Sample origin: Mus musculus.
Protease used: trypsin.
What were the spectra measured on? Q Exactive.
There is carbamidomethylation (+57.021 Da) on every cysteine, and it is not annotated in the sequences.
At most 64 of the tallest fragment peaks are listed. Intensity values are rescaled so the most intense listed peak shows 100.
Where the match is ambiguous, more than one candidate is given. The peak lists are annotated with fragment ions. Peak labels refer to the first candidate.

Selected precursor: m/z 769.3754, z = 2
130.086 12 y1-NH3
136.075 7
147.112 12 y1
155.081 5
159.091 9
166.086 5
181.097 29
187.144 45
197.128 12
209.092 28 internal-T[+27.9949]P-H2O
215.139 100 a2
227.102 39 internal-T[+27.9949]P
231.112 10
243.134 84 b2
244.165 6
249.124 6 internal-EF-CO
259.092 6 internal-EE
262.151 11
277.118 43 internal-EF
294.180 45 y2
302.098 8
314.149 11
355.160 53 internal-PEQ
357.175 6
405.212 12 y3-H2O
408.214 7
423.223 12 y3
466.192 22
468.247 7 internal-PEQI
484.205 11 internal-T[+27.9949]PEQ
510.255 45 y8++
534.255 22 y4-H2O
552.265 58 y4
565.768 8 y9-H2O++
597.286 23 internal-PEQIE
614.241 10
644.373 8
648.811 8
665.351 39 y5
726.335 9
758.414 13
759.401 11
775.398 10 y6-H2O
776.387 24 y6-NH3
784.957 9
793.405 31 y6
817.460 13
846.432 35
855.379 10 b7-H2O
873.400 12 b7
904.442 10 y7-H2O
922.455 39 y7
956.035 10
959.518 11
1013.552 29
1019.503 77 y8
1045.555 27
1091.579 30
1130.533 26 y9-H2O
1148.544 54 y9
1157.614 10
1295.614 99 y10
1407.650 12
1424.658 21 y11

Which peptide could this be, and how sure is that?
1. IEFT[+27.9949]PEQIEEFK: 90%